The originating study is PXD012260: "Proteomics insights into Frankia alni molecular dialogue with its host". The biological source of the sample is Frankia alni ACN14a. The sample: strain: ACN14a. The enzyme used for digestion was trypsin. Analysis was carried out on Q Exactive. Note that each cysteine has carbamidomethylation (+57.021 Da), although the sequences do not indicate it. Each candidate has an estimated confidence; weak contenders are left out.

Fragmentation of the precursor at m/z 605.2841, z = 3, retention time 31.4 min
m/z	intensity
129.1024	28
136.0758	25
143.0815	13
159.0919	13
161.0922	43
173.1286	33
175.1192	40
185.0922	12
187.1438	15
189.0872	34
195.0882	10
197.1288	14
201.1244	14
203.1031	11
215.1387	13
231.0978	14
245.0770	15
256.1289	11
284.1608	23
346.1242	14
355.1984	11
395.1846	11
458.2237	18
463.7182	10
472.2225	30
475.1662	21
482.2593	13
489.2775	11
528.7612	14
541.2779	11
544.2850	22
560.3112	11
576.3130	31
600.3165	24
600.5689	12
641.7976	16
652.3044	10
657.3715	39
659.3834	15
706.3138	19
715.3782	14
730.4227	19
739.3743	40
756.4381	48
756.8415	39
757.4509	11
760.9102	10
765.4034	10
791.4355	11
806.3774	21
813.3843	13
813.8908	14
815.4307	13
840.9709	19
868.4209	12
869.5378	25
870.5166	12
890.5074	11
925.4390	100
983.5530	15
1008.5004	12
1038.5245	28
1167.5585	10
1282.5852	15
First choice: TSLTEDEIGEYSGERK, confident
Modifications: none; Elemental formula: C75H120N20O32; Calculated mass: 1812.8378 Da; Explained intensity: 42%; Protein: DNA 3'-5' helicase (FRAAL6703, Q0RB62); Location: 240-255; Taxon: Frankia alni; Measured neutral mass: 1812.830 Da; Order not fixed by the main ion series: T1-S2, G13-K16
Annotated peaks:
mz,ion
925.4390,y8
161.0922,a2
739.3743,y6
756.8415,y13 2+
189.0872,b2
576.3130,y5
129.1024,y1-H2O
1038.5245,y9
136.0758,immonium Y
284.1608,b3-H2O
475.1662,int. TEDE
706.3138,y12 2+
641.7976,y11 2+
1282.5852,y11
813.8908,y14 2+ M+1
346.1242,int. TED
813.3843,y14 2+
868.4209,y7
489.2775,y4
1167.5585,y10